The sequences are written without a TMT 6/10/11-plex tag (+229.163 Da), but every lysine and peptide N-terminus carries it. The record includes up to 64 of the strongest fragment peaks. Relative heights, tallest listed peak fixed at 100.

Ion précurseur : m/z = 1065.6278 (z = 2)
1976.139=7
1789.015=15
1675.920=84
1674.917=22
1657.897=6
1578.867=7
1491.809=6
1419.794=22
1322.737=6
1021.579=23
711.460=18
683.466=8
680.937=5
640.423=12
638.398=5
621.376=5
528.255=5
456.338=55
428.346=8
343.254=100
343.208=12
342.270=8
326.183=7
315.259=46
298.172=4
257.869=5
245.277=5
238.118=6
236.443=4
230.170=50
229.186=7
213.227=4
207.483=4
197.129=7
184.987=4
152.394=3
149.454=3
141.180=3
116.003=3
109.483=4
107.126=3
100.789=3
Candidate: LLPSAPSTLPASQPVVPAR (confidence 90%)
Intensity explained: 67%; Bonds covered: 8 of 18; Observed mass: 2129.241 Da; Order not fixed by the main ion series: P3-S4, S7-L9, P10-Q13, P14-V16, P17-R19
Fragment matches: 343.208 is y(3); 638.398 is y(6); 1021.579 is y(10); 1322.737 is y(13); 1419.794 is y(14); 1674.917 is y(17); 343.254 is b(1); 456.338 is b(2); 640.423 is b(4); 711.460 is b(5); 326.183 is y(3)-NH3; 621.376 is y(6)-NH3; 1657.897 is y(17)-NH3; 315.259 is a(1); 428.346 is a(2); 683.466 is a(5); 197.129 is internal PV; 230.170 is whole tag

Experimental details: Sample: Canis lupus familiaris. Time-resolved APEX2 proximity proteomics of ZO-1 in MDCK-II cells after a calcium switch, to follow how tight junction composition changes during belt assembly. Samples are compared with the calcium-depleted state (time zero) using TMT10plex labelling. Recorded for this sample: strain: MDCK-II. Digestion protease: trypsin. Analysis was carried out on Orbitrap Fusion Lumos.